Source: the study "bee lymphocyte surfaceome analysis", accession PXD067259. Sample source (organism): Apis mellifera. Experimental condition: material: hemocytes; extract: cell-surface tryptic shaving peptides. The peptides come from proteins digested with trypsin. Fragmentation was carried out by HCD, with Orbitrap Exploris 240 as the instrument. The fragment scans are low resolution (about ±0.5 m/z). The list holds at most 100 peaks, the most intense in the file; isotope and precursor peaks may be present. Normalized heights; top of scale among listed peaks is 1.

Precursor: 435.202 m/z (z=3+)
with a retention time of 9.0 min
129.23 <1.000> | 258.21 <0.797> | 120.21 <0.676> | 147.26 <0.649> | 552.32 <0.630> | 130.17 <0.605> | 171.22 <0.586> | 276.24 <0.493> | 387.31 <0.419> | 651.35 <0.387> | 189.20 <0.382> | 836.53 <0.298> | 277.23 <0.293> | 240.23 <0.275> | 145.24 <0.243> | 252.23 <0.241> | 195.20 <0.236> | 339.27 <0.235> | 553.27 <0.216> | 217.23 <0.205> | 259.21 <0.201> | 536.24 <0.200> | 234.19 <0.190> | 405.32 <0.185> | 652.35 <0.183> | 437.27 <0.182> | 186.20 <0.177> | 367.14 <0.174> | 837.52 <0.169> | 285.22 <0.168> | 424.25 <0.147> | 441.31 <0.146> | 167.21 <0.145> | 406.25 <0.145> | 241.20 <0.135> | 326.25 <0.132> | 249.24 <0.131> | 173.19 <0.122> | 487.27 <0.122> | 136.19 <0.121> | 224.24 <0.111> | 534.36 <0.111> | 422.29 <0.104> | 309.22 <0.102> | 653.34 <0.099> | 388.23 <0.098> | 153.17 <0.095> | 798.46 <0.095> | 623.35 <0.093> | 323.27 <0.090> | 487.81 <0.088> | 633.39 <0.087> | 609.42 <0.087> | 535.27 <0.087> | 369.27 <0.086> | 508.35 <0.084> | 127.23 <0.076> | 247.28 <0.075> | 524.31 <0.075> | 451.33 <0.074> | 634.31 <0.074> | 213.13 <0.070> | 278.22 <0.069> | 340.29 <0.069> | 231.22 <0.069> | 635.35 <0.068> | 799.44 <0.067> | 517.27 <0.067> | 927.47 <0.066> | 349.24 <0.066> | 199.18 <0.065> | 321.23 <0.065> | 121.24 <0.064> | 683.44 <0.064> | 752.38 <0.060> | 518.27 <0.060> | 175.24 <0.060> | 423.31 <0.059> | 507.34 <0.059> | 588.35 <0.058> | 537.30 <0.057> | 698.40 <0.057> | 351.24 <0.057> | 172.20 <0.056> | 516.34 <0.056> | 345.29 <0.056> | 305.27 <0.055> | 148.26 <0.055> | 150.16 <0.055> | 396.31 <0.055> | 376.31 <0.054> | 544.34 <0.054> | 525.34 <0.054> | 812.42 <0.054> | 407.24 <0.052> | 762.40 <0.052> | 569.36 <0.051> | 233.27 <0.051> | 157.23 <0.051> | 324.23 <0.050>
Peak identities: y1 +K (147.26); y2 +E (276.24); y3 +E (405.32); y4 +F (552.32); y5 +V (651.35); y5^2 (326.25); y7 +GQ (836.53); y8^2 +H (487.27); y10^2 +GG (544.34); b2 +TD (217.23); b8 (752.38); y1-18 (129.23); y2-18 (258.21); y3-18 (387.31); y4-18 (534.36); y5-18 (633.39); b2-18 (199.18); b9-18^2 (441.31); a2 (189.20); F immonium (120.21); y4 M+1 (553.27); y5 M+1 (652.35); y7 M+1 (837.52)
Top hit: TDGGHGQVFEEK (prob. 99%)
Modifications: none
Molecular formula: C55H82N16O21
Calculated mass: 1302.5840 Da
Matched intensity: 46%
Bonds covered: 8 of 11
Neutral mass: 1302.584 Da
Order not fixed by the main ion series: T1-D2, G6-Q7